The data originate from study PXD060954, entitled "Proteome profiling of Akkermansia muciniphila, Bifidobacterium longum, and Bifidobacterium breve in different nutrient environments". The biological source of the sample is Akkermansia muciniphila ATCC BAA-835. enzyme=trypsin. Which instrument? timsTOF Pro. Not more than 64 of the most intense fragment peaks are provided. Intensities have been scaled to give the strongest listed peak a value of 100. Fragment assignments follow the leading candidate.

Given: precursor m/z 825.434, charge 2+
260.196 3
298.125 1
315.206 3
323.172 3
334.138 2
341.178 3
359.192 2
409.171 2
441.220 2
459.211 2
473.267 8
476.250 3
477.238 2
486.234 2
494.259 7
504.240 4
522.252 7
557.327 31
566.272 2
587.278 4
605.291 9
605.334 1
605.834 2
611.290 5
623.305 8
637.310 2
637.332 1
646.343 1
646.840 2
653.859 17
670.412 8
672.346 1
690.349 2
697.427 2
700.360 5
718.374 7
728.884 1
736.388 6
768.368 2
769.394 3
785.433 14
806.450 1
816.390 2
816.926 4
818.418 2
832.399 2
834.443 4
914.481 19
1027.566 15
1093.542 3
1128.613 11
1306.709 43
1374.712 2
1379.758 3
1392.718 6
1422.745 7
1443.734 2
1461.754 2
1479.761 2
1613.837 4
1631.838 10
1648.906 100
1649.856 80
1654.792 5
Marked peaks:
- 260.196: y2 +LK
- 557.327: y5 +PAE
- 670.412: y6 +I
- 785.433: y7 +D
- 914.481: y8 +E
- 1027.566: y9 +I
- 1128.613: y10 +T
- 646.343: y11++ +Y
- 1392.718: y12 +T
- 1479.761: y13 +S
- 359.192: b4
- 522.252: b5 +Y
- 623.305: b6 +T
- 736.388: b7 +I
- 1093.542: b10 +EDI
- 637.332: y11-H2O++
- 1374.712: y12-H2O
- 1461.754: y13-H2O
- 341.178: b4-H2O
- 504.240: b5-H2O
- 605.291: b6-H2O
- 718.374: b7-H2O
- 494.259: a5
- 816.926: p-NH3++
- 1649.856: p
- 409.171: GSTY internal
- 459.211: TIED internal
- 646.840: y11++ isotope
Suggested sequence: LGSTYTIEDIPAELK (firm)
Mods: none
Chemical formula: C74H120N16O26
Matched intensity: 50%
Cleavages seen: 10 of 14
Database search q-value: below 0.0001
Protein: Elongation factor G (fusA, B2UMU2)
Position in protein: 213-227
Organism: Akkermansia muciniphila
Measured neutral mass: 1648.853 Da
Residues the ladder does not order: L1-G2, P11-E13, L14-K15